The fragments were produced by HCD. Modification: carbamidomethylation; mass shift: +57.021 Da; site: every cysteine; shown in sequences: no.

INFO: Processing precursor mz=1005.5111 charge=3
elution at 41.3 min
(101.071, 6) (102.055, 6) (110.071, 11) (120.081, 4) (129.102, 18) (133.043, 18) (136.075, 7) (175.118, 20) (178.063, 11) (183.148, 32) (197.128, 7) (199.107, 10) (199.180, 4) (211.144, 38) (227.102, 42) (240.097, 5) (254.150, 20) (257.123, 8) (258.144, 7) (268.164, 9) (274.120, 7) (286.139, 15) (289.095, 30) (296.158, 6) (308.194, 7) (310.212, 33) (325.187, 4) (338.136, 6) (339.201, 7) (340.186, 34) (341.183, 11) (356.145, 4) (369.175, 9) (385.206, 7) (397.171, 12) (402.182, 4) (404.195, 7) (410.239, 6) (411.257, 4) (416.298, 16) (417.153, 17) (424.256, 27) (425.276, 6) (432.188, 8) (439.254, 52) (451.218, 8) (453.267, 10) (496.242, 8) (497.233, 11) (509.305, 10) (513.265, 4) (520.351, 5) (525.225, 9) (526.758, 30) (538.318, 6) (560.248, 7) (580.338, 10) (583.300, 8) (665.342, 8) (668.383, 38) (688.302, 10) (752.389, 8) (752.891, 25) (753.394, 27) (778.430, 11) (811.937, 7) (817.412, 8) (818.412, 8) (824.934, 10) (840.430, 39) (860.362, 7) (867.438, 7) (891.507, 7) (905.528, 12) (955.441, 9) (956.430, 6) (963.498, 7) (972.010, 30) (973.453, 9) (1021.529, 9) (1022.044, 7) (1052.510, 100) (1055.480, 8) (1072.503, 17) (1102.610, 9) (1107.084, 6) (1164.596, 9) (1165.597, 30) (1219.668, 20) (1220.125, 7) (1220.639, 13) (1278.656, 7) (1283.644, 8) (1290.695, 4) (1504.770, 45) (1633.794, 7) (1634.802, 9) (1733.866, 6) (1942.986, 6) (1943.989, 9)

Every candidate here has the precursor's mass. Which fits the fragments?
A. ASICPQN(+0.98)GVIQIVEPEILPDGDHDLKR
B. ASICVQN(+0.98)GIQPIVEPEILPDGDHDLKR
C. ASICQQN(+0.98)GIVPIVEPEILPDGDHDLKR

Choice C, ASICQQN(+0.98)GIVPIVEPEILPDGDHDLKR. Matched b and y ions by option: 15 for A, 18 for B and 22 for C.

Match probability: 95%
Ion assignments: immonium Q = 101.07, immonium E = 102.06, immonium H = 110.07, immonium C(cam) = 133.04, y1 = 175.12, b3-H2O = 254.15, int N(+0.98)GI = 286.14, int IVP = 310.21, int EPE-H2O = 338.14, int PEI = 340.19, int EPE = 356.15, int N(+0.98)GIV = 385.21, int ICQ = 402.18, a4 = 404.20, y3 = 416.30, int CQQ = 417.15, b4 = 432.19, int PIVE = 439.25, int PEIL = 453.27, y9 2+ = 526.76, b5 = 560.25, y10 2+ = 583.30, y5 = 668.38, b6 = 688.30, y13 2+ = 752.89, y13 2+ M+1 = 753.39, y14 2+ = 817.41, y7 = 840.43, b8 = 860.36, y8 = 955.44, y17-NH3 2+ = 963.50, y17 2+ = 972.01, b9 = 973.45, y9 = 1052.51, b10-NH3 = 1055.48, b10 = 1072.50, y10 = 1165.60, y11 = 1278.66, y23-NH3 2+ = 1283.64, y13 = 1504.77, y14 = 1633.79, y14 M+1 = 1634.80, y17 = 1942.99, y17 M+1 = 1943.99